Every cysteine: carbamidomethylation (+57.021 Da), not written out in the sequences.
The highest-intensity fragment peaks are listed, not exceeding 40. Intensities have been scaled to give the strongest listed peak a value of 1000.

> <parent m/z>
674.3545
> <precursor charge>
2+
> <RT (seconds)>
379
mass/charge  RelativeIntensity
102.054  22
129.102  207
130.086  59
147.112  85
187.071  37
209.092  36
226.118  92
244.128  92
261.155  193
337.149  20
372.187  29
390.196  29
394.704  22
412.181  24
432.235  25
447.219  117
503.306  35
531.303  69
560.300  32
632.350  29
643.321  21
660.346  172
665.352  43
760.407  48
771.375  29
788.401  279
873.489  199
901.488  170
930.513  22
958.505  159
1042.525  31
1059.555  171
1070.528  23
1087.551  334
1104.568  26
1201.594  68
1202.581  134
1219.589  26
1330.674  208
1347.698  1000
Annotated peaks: immonium E (102.05) | y1-H2O (129.10) | y1-NH3 (130.09) | y1 (147.11) | int. GE (187.07) | y2-NH3 (244.13) | y2 (261.16) | y3-H2O (372.19) | y3 (390.20) | b6^2+ (394.70) | b3 (432.24) | y4 (447.22) | a4 (503.31) | b4 (531.30) | y5 (560.30) | a5 (632.35) | b5-NH3 (643.32) | b5 (660.35) | p-H2O^2+ (665.35) | a6 (760.41) | b6-NH3 (771.38) | b6 (788.40) | a7 (873.49) | b7 (901.49) | a8 (930.51) | b8 (958.51) | a9 (1059.56) | b9-NH3 (1070.53) | b9 (1087.55) | b10 (1201.59) | p (1347.70)
Proposed sequence: RFQVEQIGENK
Assignment confidence: 99%
Other candidates: none close
Modified residues: none | Calculated monoisotopic mass: 1346.6943 Da | Intensity explained: 87% | Bonds covered: 8 of 10 | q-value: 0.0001 | Observed mass: 1346.694 Da | Order not fixed by the main ion series: R1-Q3

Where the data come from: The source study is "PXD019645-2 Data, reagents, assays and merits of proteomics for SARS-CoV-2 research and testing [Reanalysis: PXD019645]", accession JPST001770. The digest was prepared with trypsin. Instrument used: Orbitrap Fusion Lumos.